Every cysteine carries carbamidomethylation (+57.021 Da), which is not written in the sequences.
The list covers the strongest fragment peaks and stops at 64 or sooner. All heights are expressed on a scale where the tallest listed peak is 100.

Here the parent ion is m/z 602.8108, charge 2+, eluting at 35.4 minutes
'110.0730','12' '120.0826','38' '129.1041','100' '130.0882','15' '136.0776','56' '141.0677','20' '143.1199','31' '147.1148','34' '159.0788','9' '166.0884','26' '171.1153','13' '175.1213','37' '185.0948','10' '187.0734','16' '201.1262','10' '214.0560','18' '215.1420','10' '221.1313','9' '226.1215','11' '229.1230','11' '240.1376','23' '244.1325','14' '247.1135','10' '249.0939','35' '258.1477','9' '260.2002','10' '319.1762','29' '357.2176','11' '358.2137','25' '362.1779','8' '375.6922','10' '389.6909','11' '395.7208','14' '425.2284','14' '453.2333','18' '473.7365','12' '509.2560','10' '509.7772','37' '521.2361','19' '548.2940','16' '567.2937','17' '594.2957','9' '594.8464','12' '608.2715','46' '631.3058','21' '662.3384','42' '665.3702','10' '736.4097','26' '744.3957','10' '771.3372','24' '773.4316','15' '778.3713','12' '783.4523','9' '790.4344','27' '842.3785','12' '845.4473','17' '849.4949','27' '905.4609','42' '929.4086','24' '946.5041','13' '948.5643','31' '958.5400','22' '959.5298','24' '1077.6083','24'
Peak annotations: 175.1213 is y1 +R, 548.2940 is y4 +MLE, 662.3384 is y5 +N, 790.4344 is y6 +K, 395.7208 is y6 2+, 905.4609 is y7 +D, 453.2333 is y7 2+, 509.7772 is y8 2+ +I, 567.2937 is y9 2+ +D, 187.0734 is b2 +AD, 771.3372 is b7-NH3, 159.0788 is a2, 594.2957 is parent-NH3 2+, 357.2176 is IDK internal
Top hit: ADIDKNMLER
Match confidence: 99%
Mods: none
Chemical formula: C49H85N15O18S
Calculated monoisotopic mass: 1203.5918 Da
Mass error: +12.7 ppm
Matched intensity: 24%
Bond coverage: 7 of 9
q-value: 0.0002
Protein's organism: Carnobacterium maltaromaticum
Observed mass: 1203.607 Da
Stretches of unproven order: M7-E9

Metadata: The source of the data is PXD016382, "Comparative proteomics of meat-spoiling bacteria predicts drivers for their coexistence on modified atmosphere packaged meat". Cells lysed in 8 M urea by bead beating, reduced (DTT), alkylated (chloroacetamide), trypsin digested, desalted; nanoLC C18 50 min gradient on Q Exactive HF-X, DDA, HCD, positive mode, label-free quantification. Proteolysis was carried out with trypsin. For these measurements the instrument was Q Exactive HF-X and fragmentation was done by HCD.